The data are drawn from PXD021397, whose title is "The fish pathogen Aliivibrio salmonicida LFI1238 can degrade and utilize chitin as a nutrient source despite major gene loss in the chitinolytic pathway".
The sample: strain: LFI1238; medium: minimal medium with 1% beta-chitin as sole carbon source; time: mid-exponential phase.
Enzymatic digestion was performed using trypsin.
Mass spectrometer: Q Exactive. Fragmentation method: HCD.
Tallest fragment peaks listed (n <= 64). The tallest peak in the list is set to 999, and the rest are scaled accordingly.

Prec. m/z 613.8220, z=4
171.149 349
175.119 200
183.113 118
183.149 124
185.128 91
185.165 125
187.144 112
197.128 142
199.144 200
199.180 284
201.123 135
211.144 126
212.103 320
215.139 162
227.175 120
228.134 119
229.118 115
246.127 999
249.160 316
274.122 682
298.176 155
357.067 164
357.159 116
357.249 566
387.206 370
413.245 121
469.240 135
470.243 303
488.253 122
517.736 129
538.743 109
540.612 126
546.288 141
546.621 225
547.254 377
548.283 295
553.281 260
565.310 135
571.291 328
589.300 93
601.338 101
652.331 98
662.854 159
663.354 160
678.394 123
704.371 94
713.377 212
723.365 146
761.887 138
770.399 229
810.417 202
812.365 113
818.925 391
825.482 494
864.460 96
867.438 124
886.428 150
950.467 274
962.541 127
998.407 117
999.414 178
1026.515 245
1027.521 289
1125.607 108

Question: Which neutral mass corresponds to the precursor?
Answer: 2451.259 Da, found by subtracting 1.00728 from the m/z and multiplying the difference by 4.

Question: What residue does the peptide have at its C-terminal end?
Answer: That is lysine (K).

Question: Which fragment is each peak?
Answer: 357.249 = y3; 825.482 = y7; 413.245 = y7^2+; 962.541 = y8; 1125.607 = y9; 662.854 = y11^2+; 713.377 = y12^2+; 770.399 = y13^2+; 818.925 = y14^2+; 546.288 = y14^3+; 274.122 = b2; 387.206 = b3; 488.253 = b4; 589.300 = b5; 1027.521 = b9; 704.371 = y12-H2O^2+; 761.887 = y13-NH3^2+; 810.417 = y14-NH3^2+; 867.438 = y15-NH3^2+; 470.243 = b4-H2O; 571.291 = b5-H2O; 246.127 = a2; 183.149 = internal PL-CO; 187.144 = internal LT-CO; 197.128 = internal LT-H2O; 199.180 = internal IL-CO; 211.144 = internal PL; 212.103 = internal NP; 215.139 = internal LT; 227.175 = internal IL; 228.134 = internal IN; 469.240 = internal PNKE; 546.621 = y14^3+ M+1; 663.354 = y11^2+ M+1

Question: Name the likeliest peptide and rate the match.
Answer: C(cam)ILTTINPNTAQYHPNKEPLK
ID confidence: confident
Alternative assignments: none